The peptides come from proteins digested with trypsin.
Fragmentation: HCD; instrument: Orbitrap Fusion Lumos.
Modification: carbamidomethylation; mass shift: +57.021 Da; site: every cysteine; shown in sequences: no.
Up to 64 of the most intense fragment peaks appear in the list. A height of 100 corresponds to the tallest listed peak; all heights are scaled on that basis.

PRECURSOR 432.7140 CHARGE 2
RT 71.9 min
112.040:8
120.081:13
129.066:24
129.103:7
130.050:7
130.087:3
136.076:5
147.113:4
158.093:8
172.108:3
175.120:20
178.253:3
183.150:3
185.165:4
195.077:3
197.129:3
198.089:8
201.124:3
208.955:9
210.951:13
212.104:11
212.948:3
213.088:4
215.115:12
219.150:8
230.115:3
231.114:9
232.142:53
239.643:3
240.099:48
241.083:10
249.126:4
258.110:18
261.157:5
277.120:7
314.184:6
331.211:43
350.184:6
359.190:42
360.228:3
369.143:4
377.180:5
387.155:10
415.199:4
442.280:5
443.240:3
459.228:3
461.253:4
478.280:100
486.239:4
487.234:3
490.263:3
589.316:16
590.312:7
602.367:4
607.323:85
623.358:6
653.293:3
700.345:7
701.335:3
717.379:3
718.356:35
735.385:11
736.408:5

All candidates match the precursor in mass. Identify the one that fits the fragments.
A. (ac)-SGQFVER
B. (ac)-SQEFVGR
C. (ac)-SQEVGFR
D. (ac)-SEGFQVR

B, sequence (ac)-SQEFVGR.

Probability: 99%
Ions assigned:
175.120: y1
232.142: y2
331.211: y3
478.280: y4
239.643: y4 2+
607.323: y5
735.385: y6
130.050: b1
258.110: b2
387.155: b3
158.093: y1-NH3
215.115: y2-NH3
314.184: y3-NH3
461.253: y4-NH3
589.316: y5-H2O
717.379: y6-H2O
718.356: y6-NH3
359.190: y6-H2O 2+
240.099: b2-H2O
241.083: b2-NH3
369.143: b3-H2O
230.115: a2
249.126: int EF-CO
277.120: int EF
120.081: immonium F